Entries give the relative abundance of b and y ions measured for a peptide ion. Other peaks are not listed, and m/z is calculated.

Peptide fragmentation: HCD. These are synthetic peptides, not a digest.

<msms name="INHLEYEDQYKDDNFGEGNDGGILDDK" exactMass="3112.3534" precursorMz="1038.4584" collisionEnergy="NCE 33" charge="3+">
<moz>147.113 262.140 365.193 377.167 478.277 490.251 607.320 717.378 1142.511</moz>
<height>0.66 1.00 0.87 0.49 0.51 0.50 0.59 0.58 0.58</height>
<label>"y1" "y2" "b3" "y3" "b4" "y4" "b5" "y7" "b9"</label>
</msms>

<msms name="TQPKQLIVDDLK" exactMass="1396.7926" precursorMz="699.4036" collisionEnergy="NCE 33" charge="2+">
<moz>147.113 260.197 455.261 589.319 702.403 815.487 943.546 1071.641</moz>
<height>0.59 0.16 0.36 0.60 1.00 0.96 0.89 0.08</height>
<label>"y1" "y2" "b4" "y5" "y6" "y7" "y8" "y9"</label>
</msms>

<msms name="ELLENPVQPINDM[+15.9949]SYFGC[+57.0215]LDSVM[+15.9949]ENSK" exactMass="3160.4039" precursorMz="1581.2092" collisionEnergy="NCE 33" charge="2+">
<moz>243.134 356.218 477.230 599.304 624.266 810.366</moz>
<height>1.00 0.28 0.40 0.51 0.81 0.59</height>
<label>"b2" "b3" "y4" "b5" "y5" "y7"</label>
</msms>

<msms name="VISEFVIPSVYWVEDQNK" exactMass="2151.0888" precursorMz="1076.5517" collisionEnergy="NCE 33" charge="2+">
<moz>147.113 213.160 261.156 300.192 389.214 429.234 504.241 576.303 633.284 634.301 675.371 732.352 788.455 918.432 1081.495 1180.563 1267.595 1364.648 1477.732 1576.801</moz>
<height>0.06 0.24 0.11 0.09 0.06 0.10 0.14 0.33 0.31 0.10 0.15 0.27 0.01 0.20 0.19 0.06 0.06 1.00 0.19 0.09</height>
<label>"y1" "b2" "y2" "b3" "y3" "b4" "y4" "b5" "y5" "y10 2+" "b6" "y6" "b7" "y7" "y8" "y9" "y10" "y11" "y12" "y13"</label>
</msms>

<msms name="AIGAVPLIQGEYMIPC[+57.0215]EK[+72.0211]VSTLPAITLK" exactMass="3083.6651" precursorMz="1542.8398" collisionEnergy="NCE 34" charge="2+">
<moz>147.113 185.128 242.150 260.197 313.187 361.245 412.255 474.329 509.308 622.392 642.419 735.476 755.503 856.550 943.582 1042.651 1242.767</moz>
<height>0.08 0.12 0.39 0.06 0.44 0.19 0.18 0.09 0.12 0.10 1.00 0.08 0.16 0.08 0.22 0.09 0.08</height>
<label>"y1" "b2" "b3" "y2" "b4" "y3" "b5" "y4" "b6" "b7" "y6" "b8" "y7" "y8" "y9" "y10" "y11"</label>
</msms>

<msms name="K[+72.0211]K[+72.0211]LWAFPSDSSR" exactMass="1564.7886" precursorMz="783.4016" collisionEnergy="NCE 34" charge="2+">
<moz>175.119 349.183 401.239 514.324 648.295 771.440 795.363 866.400 1052.480 1165.564 1365.680</moz>
<height>0.61 0.43 0.75 0.44 0.72 0.08 0.54 0.76 1.00 0.98 0.10</height>
<label>"y1" "y3" "b2" "b3" "y6" "b5" "y7" "y8" "y9" "y10" "y11"</label>
</msms>

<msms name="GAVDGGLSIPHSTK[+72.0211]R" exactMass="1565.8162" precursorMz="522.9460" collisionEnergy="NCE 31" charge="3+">
<moz>129.066 175.119 228.134 350.690 375.235 399.217 455.759 457.204 476.283 499.275 546.278 555.817 563.315 570.288 584.328 596.801 612.838 670.352 797.426 910.510 997.543 1339.696</moz>
<height>0.25 0.93 1.00 0.01 0.07 0.32 0.01 0.06 0.05 0.04 0.03 0.04 0.06 0.01 0.02 0.01 0.07 0.20 0.36 0.02 0.06 0.01</height>
<label>"b2" "y1" "b3" "y5 2+" "y2" "y6 2+" "y7 2+" "b6" "y3" "y8 2+" "b12 2+" "y9 2+" "y4" "b7" "y10 2+" "b13 2+" "y11 2+" "y12 2+" "y6" "y7" "y8" "y12"</label>
</msms>

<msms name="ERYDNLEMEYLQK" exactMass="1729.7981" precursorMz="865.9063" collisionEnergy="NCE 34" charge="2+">
<moz>147.113 275.171 388.255 551.319 564.241 678.284 791.368 920.411 1051.451 1180.494 1343.557 1456.641 1584.700</moz>
<height>0.44 0.19 0.09 0.12 0.20 0.08 0.12 0.57 0.30 1.00 0.77 0.28 0.17</height>
<label>"y1" "y2" "y3" "y4" "b4" "b5" "b6" "b7" "b8" "b9" "b10" "b11" "b12"</label>
</msms>